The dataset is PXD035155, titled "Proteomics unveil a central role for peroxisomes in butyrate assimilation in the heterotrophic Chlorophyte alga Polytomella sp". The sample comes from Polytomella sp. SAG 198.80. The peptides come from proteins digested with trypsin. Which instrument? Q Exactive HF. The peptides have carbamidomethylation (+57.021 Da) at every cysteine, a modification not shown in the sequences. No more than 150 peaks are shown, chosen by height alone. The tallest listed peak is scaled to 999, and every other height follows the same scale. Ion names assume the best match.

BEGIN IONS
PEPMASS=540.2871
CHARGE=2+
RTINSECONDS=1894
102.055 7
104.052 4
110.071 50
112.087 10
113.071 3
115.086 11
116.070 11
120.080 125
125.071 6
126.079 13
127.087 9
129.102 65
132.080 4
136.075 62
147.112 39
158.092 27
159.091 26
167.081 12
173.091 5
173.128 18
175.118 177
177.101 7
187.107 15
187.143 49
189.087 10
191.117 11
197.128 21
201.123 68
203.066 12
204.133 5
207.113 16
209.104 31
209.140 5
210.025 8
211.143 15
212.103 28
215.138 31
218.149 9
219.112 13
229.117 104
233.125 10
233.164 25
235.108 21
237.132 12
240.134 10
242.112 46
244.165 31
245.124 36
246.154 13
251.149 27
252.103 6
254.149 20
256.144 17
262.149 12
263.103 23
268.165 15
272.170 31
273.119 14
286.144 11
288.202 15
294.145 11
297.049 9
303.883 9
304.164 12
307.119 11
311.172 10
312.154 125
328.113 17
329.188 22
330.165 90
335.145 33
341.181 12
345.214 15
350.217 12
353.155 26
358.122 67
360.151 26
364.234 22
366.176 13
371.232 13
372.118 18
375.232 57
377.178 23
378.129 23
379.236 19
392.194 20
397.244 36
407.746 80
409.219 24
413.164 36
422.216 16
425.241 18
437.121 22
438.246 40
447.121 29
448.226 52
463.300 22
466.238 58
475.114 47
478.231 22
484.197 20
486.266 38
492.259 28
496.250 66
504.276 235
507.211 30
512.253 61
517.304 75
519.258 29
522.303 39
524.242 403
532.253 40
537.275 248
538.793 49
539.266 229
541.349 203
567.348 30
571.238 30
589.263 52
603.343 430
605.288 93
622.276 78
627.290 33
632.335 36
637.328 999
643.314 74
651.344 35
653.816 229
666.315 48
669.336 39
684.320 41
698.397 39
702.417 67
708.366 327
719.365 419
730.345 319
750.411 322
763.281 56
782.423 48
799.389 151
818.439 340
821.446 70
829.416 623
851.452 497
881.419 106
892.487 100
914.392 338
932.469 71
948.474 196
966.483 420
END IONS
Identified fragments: 175.118 (y1), 377.178 (y3), 524.242 (y4), 637.328 (y5), 750.411 (y6), 851.452 (y7), 966.483 (y8), 229.117 (b2), 330.165 (b3), 158.092 (y1-NH3), 273.119 (y2-NH3), 360.151 (y3-NH3), 948.474 (y8-H2O), 312.154 (b3-H2O), 425.241 (b4-H2O), 201.123 (a2), 112.087 (imm(R-NH3)), 120.080 (imm(F))
Best candidate: LDTIIFSDR (confident)
PTMs: none
Precursor mass error: -5.8 ppm
Intensity explained: 32%
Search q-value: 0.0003
Measured neutral mass: 1078.560 Da
Looks chimeric with: HAGSIAFDDVVEISR [z=3] - 209.104 (b2), 262.149 (y2), 353.155 (b4), 375.232 (y3), 466.238 (b5), 504.276 (y4), 537.275 (b6), 603.343 (y5), 914.392 (b9), 932.469 (y8)